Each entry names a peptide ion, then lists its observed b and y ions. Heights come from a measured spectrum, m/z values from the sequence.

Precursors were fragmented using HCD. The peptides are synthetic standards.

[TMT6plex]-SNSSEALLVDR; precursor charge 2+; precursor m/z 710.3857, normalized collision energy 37
```
175.119  999 [y1],
290.146  70 [y2],
317.202  120 [b1],
389.214  60 [y3],
431.245  80 [b2],
502.298  60 [y4],
518.277  80 [b3],
605.309  80 [b4],
615.382  50 [y5],
686.420  190 [y6],
734.352  320 [b5],
805.389  519 [b6],
815.462  40 [y7],
902.494  60 [y8],
918.473  400 [b7],
989.526  70 [y9],
1031.557  150 [b8],
1103.569  80 [y10],
1130.625  30 [b9],
1245.652  150 [b10]
```

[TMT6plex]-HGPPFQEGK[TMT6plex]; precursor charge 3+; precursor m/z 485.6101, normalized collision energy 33
```
212.629  80 [b2^2+],
217.152  50 [y2^2+],
261.155  999 [b3^2+],
309.682  60 [b4^2+],
367.229  160 [b1],
376.276  460 [y1],
383.216  190 [b5^2+],
424.251  799 [b2],
433.297  729 [y2],
447.245  300 [b6^2+],
511.766  70 [b7^2+],
516.290  70 [y7^2+],
521.303  80 [b3],
562.340  639 [y3],
690.398  290 [y4],
765.424  230 [b5],
837.467  90 [y5],
934.520  90 [y6]
```

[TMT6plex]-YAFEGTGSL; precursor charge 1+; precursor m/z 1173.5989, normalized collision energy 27
```
276.155  10 [y3],
377.203  10 [y4],
393.234  450 [b1],
434.225  30 [y5],
464.271  609 [b2],
563.267  40 [y6],
611.339  579 [b3],
710.336  50 [y7],
740.382  999 [b4],
781.373  50 [y8],
797.403  350 [b5],
898.451  509 [b6],
955.472  310 [b7],
1042.504  420 [b8]
```

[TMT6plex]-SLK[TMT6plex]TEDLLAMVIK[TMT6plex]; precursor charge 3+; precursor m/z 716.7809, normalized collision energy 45
```
317.202  110 [b1],
376.276  310 [y1],
394.276  30 [b3^2+],
430.286  50 [b2],
444.800  20 [b4^2+],
489.360  230 [y2],
509.321  70 [b5^2+],
566.834  999 [b6^2+],
588.428  120 [y3],
623.376  240 [b7^2+],
679.918  160 [b8^2+],
715.437  100 [b9^2+],
719.469  60 [y4],
787.544  20 [b3],
790.506  60 [y5],
1016.674  10 [y7],
1017.634  20 [b5],
1132.661  90 [b6],
1245.745  30 [b7],
1358.830  20 [b8],
1429.867  10 [b9]
```

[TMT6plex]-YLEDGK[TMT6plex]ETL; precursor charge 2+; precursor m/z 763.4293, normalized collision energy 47
```
132.102  10 [y1],
393.234  999 [b1],
506.318  260 [b2],
582.837  20 [b6^2+],
635.360  170 [b3],
719.450  30 [y4],
750.387  320 [b4],
776.472  160 [y5],
807.409  70 [b5],
891.498  30 [y6],
1020.541  40 [y7],
1133.625  20 [y8]
```

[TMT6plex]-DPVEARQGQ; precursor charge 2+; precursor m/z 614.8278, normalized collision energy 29
```
147.076  70 [y1],
204.098  60 [y2],
332.156  40 [y3],
345.197  999 [b1],
442.250  20 [b2],
442.733  20 [y8^2+],
449.253  120 [b6^2+],
513.282  40 [b7^2+],
541.318  70 [b3],
541.793  130 [b8^2+],
559.295  350 [y5],
670.361  290 [b4],
688.337  30 [y6],
741.398  50 [b5],
884.458  569 [y8],
897.499  10 [b6]
```

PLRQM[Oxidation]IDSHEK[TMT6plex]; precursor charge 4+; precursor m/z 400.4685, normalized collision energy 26
```
184.126  30 [b3^2+],
211.144  40 [b2],
248.156  30 [b4^2+],
253.163  20 [y2^2+],
321.692  180 [y3^2+],
365.208  609 [y4^2+],
365.519  100 [b9^3+],
376.276  559 [y1],
378.215  40 [b6^2+],
408.533  70 [b10^3+],
422.722  120 [y5^2+],
435.729  190 [b7^2+],
463.577  270 [y9^3+],
479.264  130 [y6^2+],
501.271  999 [y10^3+],
505.318  679 [y2],
547.774  50 [b9^2+],
552.781  30 [y7^2+],
957.482  30 [b8]
```